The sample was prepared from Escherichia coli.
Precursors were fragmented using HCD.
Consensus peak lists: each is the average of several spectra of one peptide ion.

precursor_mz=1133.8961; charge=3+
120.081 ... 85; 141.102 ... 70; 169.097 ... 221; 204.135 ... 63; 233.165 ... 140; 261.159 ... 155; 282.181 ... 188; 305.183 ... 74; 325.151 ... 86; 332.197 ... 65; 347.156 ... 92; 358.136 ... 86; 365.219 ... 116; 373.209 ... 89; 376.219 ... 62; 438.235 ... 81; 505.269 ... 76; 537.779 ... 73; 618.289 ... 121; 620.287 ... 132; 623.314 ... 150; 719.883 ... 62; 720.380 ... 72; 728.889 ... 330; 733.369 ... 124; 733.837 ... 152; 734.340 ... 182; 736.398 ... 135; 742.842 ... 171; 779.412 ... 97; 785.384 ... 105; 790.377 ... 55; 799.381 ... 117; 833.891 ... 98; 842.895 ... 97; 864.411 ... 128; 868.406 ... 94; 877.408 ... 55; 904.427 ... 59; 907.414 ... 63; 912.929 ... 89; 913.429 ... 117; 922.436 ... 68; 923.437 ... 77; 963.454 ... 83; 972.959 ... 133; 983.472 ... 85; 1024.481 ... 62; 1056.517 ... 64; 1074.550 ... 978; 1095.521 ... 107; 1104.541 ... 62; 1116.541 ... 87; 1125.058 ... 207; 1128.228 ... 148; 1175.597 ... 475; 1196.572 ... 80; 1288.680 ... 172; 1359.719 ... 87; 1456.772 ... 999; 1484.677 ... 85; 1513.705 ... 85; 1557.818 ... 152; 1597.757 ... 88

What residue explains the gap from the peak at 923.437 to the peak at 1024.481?
The spacing comes out at 101.044. That corresponds to threonine (T), residue mass 101.048.

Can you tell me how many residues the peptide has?
Length: 35 residues.

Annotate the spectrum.
| m/z | ion |
|---|---|
| 204.135 | y2 |
| 305.183 | y3 |
| 376.219 | y4 |
| 620.287 | y6 |
| 733.369 | y7 |
| 864.411 | y8 |
| 1074.550 | y10 |
| 537.779 | y10^2 |
| 1175.597 | y11 |
| 1288.680 | y12 |
| 1359.719 | y13 |
| 1456.772 | y14 |
| 728.889 | y14^2 |
| 1557.818 | y15 |
| 779.412 | y15^2 |
| 261.159 | b2 |
| 332.197 | b3 |
| 618.289 | b6 |
| 923.437 | b9 |
| 1024.481 | b10 |
| 1095.521 | b11 |
| 1196.572 | b12 |
| 1484.677 | b16 |
| 742.842 | b16^2 |
| 1597.757 | b17 |
| 799.381 | b17^2 |
| 842.895 | b18^2 |
| 719.883 | y14-H2O^2 |
| 720.380 | y14-NH3^2 |
| 733.837 | b16-H2O^2 |
| 790.377 | b17-H2O^2 |
| 833.891 | b18-H2O^2 |
| 877.408 | b19-H2O^2 |
| 912.929 | b20-H2O^2 |
| 913.429 | b20-NH3^2 |
| 963.454 | b21-H2O^2 |
| 1104.541 | b24-NH3^2 |
| 233.165 | a2 |
| 1128.228 | p-NH3^3 |
| 141.102 | PA-CO internal |
| 169.097 | PA internal |
| 282.181 | PAL internal |
| 347.156 | SSAT internal |
| 358.136 | AGND internal |
| 120.081 | imm F |
| 734.340 | b16-H2O^2 iso1 |

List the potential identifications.
IFAGNDPAHTATGSSGISSATPALTPLMLDEATGK
Conf.: very strong, 99%

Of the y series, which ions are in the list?
y2, y3, y4, y6, y7, y8, y10, y11, y12, y13, y14 and y15.

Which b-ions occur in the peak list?
b2, b3, b6, b9, b10, b11, b12, b16, b17 and b18.